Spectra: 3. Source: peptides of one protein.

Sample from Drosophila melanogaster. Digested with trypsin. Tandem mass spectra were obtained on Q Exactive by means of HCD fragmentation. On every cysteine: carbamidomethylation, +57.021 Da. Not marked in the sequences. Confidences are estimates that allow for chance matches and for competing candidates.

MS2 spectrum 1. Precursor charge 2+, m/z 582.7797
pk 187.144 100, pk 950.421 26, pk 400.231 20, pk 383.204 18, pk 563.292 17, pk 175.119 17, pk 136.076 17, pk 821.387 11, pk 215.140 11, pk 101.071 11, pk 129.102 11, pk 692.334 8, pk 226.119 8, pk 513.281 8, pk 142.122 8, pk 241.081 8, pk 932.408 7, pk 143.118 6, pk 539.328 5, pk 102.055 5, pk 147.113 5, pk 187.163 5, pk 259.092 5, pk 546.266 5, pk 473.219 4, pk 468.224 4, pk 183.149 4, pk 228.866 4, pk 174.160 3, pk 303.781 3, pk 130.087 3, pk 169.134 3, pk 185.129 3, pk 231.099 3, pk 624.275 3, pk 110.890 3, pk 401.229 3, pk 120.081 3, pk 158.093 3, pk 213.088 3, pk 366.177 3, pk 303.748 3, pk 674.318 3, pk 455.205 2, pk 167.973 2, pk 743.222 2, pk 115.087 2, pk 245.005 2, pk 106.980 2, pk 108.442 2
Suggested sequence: TIEEEYPQR [very high]
Ions assigned: 175.119 y1+, 400.231 y3+, 563.292 y4+, 692.334 y5+, 821.387 y6+, 950.421 y7+, 215.140 b2+, 473.219 b4+, 158.093 y1-NH3+, 383.204 y3-NH3+, 546.266 y4-NH3+, 674.318 y5-H2O+, 932.408 y7-H2O+, 455.205 b4-H2O+, 187.144 a2+, 226.119 internal-PQ, 231.099 internal-EE-CO, 241.081 internal-EE-H2O, 259.092 internal-EE, 101.071 Imm-Q, 102.055 Imm-E, 136.076 Imm-Y

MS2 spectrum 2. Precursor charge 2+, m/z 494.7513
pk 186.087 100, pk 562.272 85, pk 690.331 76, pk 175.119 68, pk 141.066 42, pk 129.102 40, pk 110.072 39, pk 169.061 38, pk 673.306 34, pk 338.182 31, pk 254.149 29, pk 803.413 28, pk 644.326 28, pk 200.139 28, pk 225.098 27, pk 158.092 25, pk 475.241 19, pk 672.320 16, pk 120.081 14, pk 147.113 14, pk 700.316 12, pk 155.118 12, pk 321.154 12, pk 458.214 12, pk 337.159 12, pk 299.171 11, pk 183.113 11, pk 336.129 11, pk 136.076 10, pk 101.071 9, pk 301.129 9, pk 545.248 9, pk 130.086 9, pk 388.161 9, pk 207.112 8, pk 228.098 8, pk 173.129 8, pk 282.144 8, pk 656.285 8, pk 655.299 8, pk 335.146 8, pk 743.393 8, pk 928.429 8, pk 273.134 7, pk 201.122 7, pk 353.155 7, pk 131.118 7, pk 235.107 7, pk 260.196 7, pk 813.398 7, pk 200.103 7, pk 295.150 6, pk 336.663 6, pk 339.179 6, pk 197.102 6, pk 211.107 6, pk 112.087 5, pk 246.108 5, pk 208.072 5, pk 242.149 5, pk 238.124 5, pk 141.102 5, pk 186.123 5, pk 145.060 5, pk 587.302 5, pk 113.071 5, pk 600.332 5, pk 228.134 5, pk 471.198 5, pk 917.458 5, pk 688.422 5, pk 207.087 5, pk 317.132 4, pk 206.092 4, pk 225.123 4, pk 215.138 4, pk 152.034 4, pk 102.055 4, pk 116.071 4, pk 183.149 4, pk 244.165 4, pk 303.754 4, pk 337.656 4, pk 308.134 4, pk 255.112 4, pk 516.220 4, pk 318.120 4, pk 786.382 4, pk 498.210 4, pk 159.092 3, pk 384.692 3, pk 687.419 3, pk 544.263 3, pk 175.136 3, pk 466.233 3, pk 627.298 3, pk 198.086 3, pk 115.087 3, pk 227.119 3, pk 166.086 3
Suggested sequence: ANIQSHYR [very high]
Ions assigned: 175.119 y1+, 338.182 y2+, 475.241 y3+, 562.272 y4+, 690.331 y5+, 803.413 y6+, 917.458 y7+, 186.087 b2+, 299.171 b3+, 321.154 y2-NH3+, 458.214 y3-NH3+, 544.263 y4-H2O+, 545.248 y4-NH3+, 672.320 y5-H2O+, 673.306 y5-NH3+, 336.663 y5-H2O++, 337.159 y5-NH3++, 786.382 y6-NH3+, 169.061 b2-NH3+, 282.144 b3-NH3+, 158.092 a2+, 197.102 internal-SH-CO, 200.139 internal-NI-CO, 207.087 internal-SH-H2O, 225.098 internal-SH, 228.134 internal-NI, 242.149 internal-IQ, 273.134 internal-HY-CO, 301.129 internal-HY, 335.146 internal-QSH-H2O, 353.155 internal-QSH, 388.161 internal-SHY, 516.220 internal-QSHY, 101.071 Imm-Q, 110.072 Imm-H, 112.087 Imm-R-NH3, 136.076 Imm-Y

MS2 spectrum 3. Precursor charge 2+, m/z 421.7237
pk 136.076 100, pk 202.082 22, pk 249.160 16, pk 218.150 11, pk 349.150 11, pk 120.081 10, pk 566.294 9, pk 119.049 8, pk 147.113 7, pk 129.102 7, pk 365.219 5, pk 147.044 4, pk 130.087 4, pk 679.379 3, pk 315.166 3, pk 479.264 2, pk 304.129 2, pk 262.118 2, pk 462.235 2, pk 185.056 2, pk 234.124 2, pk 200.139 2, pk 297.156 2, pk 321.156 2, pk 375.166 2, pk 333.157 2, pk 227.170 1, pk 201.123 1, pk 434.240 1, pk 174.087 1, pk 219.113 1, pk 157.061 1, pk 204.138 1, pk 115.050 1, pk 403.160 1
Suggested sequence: YLSNFAK [very high]
Ions assigned: 147.113 y1+, 218.150 y2+, 365.219 y3+, 479.264 y4+, 566.294 y5+, 679.379 y6+, 129.102 y1-H2O+, 130.087 y1-NH3+, 200.139 y2-H2O+, 201.123 y2-NH3+, 462.235 y4-NH3+, 249.160 a2+, 174.087 internal-SN-CO, 202.082 internal-SN, 219.113 internal-FA, 234.124 internal-NF-CO, 262.118 internal-NF, 297.156 internal-LSN-H2O, 315.166 internal-LSN, 333.157 internal-NFA, 349.150 internal-SNF, 120.081 Imm-F, 136.076 Imm-Y

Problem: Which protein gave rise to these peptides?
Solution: Neuroligin (Nlg2, Q6NR70).

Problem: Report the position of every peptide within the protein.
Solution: TIEEEYPQR (637-645), YLSNFAK (684-690), ANIQSHYR (804-811).

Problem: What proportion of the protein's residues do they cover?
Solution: Sequence coverage: 24/1248 residues, 2%.